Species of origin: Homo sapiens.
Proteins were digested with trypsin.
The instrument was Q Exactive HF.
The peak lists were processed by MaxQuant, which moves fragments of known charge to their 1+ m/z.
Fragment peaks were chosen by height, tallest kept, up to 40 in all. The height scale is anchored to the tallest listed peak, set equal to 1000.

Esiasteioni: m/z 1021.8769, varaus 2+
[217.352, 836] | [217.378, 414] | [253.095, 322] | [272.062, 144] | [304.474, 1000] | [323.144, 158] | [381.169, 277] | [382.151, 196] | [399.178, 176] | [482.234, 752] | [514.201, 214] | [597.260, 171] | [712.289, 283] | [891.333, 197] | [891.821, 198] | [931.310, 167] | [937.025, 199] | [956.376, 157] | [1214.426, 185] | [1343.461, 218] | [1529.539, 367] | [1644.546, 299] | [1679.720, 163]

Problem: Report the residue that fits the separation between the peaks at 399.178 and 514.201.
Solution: A residue mass of 115.027, that of aspartate (D), matches the observed gap of 115.023.

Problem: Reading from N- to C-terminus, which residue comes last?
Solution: Arginine (R)

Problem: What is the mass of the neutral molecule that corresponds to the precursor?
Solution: Neutral mass: 2041.739 Da; formula: (m/z − 1.00728) × 2.

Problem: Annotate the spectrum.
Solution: 482.234 y4 | 597.260 y5 +D | 712.289 y6 +D | 956.376 y8 +ED | 1214.426 y10 +EE | 1343.461 y11 +E | 1529.539 y13 +GE | 1644.546 y14 +D | 891.333 y15 2+ +H | 399.178 b3 +FNH | 514.201 b4 +D | 381.169 b3-H2O | 382.151 b3-NH3

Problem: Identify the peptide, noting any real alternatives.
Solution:
* FNHDGEEEEEDDDYGSR [0.99]